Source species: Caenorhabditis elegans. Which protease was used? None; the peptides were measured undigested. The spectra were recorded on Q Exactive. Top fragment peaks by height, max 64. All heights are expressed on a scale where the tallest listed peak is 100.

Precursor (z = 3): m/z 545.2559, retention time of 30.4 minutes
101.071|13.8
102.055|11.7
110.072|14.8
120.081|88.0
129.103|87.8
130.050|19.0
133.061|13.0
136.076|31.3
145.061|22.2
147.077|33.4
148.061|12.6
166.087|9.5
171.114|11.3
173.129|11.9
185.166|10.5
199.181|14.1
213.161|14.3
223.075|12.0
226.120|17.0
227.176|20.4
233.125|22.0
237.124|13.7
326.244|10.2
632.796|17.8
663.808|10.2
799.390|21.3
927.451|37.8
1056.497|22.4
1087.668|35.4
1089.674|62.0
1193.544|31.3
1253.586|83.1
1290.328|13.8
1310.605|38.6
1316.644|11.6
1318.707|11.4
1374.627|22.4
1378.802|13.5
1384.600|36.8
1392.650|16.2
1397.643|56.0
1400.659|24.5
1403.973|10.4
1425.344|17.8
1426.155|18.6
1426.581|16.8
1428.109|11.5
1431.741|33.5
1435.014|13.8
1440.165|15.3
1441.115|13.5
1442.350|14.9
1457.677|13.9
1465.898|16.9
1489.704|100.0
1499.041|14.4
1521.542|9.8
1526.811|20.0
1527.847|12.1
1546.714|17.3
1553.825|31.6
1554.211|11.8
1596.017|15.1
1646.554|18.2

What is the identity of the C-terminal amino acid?
Alanine (A)

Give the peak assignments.
immonium Q: 101.071
immonium E: 102.055
immonium H: 110.072
immonium F: 120.081
b2: 145.061
y2: 237.124
y12++: 632.796
b13++: 663.808
y7: 799.390
y9: 927.451
y10: 1056.497
y11: 1193.544
y13-H2O: 1374.627
y13: 1392.650
b14: 1397.643
y14: 1489.704
y15: 1546.714

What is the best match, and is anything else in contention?
SGPQAHEGAGMRFAFA
Confidence: very high

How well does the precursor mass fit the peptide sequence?
The error is -0.5 ppm relative to the theoretical m/z of 545.2562.